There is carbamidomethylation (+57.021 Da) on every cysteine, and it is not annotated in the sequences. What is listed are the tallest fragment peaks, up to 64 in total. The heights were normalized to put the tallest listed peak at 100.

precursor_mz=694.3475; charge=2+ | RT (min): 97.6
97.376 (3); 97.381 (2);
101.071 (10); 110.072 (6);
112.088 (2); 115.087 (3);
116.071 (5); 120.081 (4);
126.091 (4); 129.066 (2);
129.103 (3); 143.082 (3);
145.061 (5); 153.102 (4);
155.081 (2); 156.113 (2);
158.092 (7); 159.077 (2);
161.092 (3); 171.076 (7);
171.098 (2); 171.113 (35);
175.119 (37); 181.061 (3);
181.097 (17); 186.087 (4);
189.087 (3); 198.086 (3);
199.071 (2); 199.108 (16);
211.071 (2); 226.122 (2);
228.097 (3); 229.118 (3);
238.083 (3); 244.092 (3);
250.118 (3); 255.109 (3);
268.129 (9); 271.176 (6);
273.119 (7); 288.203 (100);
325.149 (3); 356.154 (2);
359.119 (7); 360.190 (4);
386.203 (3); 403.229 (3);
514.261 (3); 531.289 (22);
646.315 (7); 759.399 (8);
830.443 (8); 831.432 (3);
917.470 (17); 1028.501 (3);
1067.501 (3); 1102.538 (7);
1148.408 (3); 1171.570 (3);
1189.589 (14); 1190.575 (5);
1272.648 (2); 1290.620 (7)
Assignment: PTSGQSAIDQDIR
ID confidence: 0.99
Other candidates: n/a
Modified residues: none
Calculated mass: 1386.6739 Da
Bond coverage: 10 of 12
Protein: Cilia- and flagella-associated protein 77 (CFAP77, A8IB22)
Protein positions: 5-17
Neutral mass: 1386.680 Da
What each peak is: 101.071: Q immonium; 112.088: R-NH3 immonium; 145.061: int. SG; 158.092: y1-NH3; 159.077: int. SA; 161.092: int. TS-CO; 171.076: int. TS-H2O; 171.113: a2; 175.119: y1; 181.097: b2-H2O; 186.087: int. GQ; 189.087: int. TS; 199.108: b2; 229.118: int. ID; 244.092: int. DQ; 255.109: int. SGQ-H2O; 268.129: b3-H2O; 271.176: y2-NH3; 273.119: int. SGQ; 288.203: y2; 325.149: b4-H2O; 359.119: int. DQD; 386.203: y3-NH3; 403.229: y3; 514.261: y4-NH3; 531.289: y4; 646.315: y5; 759.399: y6; 830.443: y7; 917.470: y8; 1028.501: y9-NH3; 1171.570: y11-H2O; 1189.589: y11; 1290.620: y12

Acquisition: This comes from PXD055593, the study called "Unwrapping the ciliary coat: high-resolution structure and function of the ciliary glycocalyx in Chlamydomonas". Source species: Chlamydomonas reinhardtii. Conditions of this sample: strain: M32; genotype: wild type; material: isolated cilia. Digestion of the proteins employed trypsin. Tandem mass spectra were obtained on Q Exactive HF by means of HCD fragmentation.